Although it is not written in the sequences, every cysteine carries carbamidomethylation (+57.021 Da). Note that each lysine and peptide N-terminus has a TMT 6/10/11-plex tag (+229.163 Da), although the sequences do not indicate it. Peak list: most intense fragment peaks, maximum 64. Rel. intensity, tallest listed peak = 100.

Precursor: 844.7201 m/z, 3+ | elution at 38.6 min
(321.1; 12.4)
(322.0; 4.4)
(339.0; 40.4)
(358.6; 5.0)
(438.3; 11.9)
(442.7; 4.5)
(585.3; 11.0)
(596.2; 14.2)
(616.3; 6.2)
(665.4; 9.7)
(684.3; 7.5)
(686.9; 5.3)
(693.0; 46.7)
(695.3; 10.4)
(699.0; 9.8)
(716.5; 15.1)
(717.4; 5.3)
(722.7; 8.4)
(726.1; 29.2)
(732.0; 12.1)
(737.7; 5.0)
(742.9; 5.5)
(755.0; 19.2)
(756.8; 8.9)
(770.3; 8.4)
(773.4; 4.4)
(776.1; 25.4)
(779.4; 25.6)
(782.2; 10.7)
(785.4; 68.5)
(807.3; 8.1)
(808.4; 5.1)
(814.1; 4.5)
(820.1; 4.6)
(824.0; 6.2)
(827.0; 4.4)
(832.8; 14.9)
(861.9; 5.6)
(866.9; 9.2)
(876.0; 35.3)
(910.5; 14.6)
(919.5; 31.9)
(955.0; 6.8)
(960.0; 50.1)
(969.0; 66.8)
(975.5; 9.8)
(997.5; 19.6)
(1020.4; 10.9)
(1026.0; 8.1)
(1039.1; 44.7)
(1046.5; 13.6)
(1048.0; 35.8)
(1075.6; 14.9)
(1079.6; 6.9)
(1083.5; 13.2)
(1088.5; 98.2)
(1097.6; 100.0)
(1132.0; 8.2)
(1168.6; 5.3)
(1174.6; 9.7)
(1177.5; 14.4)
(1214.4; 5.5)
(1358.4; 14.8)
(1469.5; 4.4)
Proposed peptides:
1) AGQVMCVAQGSGHTHSVGTVCC (prob. 99%)
Molecular formula: C98[13C]4H167N32[15N]O34S4 | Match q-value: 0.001 | Protein match: Transducin beta-like protein 3 (TBL3, Q12788) | Termini: one end was not made by the enzyme | Residues the ladder does not order: A1-V4, C6-V7, G10-S11, G12-H13
Ion assignments:
321.1	y(2)-H2O
339.0	y(2)
438.3	y(3)
585.3	b(4)
596.2	y(5)
665.4	b(18)+++
695.3	y(6)
716.5	b(5)
717.4	b(5) 13C
756.8	b(13)++
770.3	y(15)-H2O++
779.4	y(15)++
782.2	y(7)
785.4	b(21)+++
807.3	b(14)++
820.1	y(16)-H2O++
866.9	b(15)-H2O++
876.0	b(15)++
910.5	b(16)-H2O++
919.5	y(8) or b(16)++
960.0	b(17)-H2O++
969.0	b(17)++
975.5	b(7)
997.5	b(18)++
1020.4	y(9)
1039.1	b(19)-H2O++
1046.5	b(8)
1048.0	b(19)++
1097.6	b(20)++
1168.6	b(21)-H2O++
1174.6	b(9)
1177.5	b(21)++
1214.4	y(11)
1358.4	y(13)
1469.5	y(14)-NH3

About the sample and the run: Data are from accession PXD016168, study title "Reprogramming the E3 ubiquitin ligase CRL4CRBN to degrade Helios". Organism: Homo sapiens. Recorded for this sample: run type: fraction series; strain: Jurkat; material: cells; health: T-cell acute lymphoblastic leukemia cell line; time: 4 hours; tmt channels: vehicle (DMSO) x3, ALV1 1 µM, ALV2 1 µM; fraction: 1. The peptides come from proteins digested with trypsin. Acquisition details: instrument Orbitrap Fusion Lumos, fragmentation CID. Fragments were measured at unit resolution, so match them within 0.5 m/z.